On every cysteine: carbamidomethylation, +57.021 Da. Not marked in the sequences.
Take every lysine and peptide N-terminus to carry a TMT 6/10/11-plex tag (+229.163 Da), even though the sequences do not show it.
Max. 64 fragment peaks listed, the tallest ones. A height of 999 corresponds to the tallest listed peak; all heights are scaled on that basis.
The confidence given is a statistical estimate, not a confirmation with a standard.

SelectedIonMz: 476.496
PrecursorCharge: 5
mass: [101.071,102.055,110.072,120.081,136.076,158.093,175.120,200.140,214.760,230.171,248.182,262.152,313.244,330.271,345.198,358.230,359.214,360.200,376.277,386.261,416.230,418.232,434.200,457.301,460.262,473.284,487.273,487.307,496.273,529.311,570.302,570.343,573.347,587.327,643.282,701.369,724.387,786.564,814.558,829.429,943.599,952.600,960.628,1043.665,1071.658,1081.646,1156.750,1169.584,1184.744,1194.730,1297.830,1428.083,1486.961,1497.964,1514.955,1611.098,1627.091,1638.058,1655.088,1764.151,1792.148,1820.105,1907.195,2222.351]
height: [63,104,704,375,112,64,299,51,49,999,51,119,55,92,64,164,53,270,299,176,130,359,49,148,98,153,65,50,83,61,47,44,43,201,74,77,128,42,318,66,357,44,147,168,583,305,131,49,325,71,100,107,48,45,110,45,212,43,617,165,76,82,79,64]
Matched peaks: 175.12: y1; 360.20: y3; 473.28: y4; 587.33: y5; 724.39: y6; 1081.65: y7; 1194.73: y8; 358.23: b1; 457.30: b2; 814.56: b3; 943.60: b4; 1071.66: b5; 1184.74: b6; 1297.83: b7; 1655.09: b8; 1792.15: b9; 158.09: y1-NH3; 570.30: y5-NH3; 1638.06: b8-NH3; 786.56: a3; 1043.67: a5; 1156.75: a6; 1627.09: a8; 1764.15: a9; 487.31: KE internal; 101.07: Imm-Q; 102.06: Imm-E; 110.07: Imm-H; 230.17: cleaved tag
Peptide: QVKEQLIKHNIGQR
Confidence: 50%
Other contenders: QVKEQLLKHNIGQR 50%
The sequence fits with Ile and with Leu.

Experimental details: The biological source of the sample is Homo sapiens. Sample details: strain: iPSC line with NKX2-1 GFP and SFTPC tdTomato reporters; material: iPSC-derived alveolar epithelial type 2 cells; genotype: doxycycline-inducible KRAS G12D in AAVS1; extract: whole proteome; tmt mix: doxycycline vs vehicle. Peptides were produced with trypsin as the protease. Analysis was carried out on Q Exactive HF-X. The software merged each recognised isotope cluster into one peak at charge 1.